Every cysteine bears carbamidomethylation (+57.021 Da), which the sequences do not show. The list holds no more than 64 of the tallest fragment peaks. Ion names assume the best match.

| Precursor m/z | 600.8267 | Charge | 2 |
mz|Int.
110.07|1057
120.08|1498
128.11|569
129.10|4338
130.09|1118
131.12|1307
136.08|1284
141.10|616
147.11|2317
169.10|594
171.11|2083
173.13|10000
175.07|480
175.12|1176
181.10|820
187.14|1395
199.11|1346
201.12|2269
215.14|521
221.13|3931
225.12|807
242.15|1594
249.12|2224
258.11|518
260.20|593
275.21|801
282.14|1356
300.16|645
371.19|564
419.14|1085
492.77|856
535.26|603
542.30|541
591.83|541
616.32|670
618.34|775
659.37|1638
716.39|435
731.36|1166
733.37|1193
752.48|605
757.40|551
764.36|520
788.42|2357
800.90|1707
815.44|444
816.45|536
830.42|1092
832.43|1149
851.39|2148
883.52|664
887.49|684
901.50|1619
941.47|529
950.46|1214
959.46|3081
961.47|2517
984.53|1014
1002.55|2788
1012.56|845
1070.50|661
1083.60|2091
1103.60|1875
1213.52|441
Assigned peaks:
y1	147.11
y2	260.20
y7	659.37
y8	788.42
y9	901.50
y10	1002.55
y11	1103.60
b2	199.11
b3	300.16
y1-H2O	129.10
y1-NH3	130.09
y10-H2O	984.53
y10-H2O(2+)	492.77
b2-H2O	181.10
b3-H2O	282.14
a2	171.11
internal EGA	258.11
internal LEGA	371.19
ID: PTTLEGAEAAIK 99%
Modifications: none | Mass error: -0.8 ppm | Observed mass: 1199.639 Da | Stretches of unproven order: G6-A10

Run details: Species listed for the study: Homo sapiens and Mus musculus. Sample details: strain: C57BL/6; material: cerebellum; genotype: wild type; extract: whole tissue lysate (8 M urea); method: Orbitrap Exploris 480. Enzyme: trypsin. Fragmentation: HCD.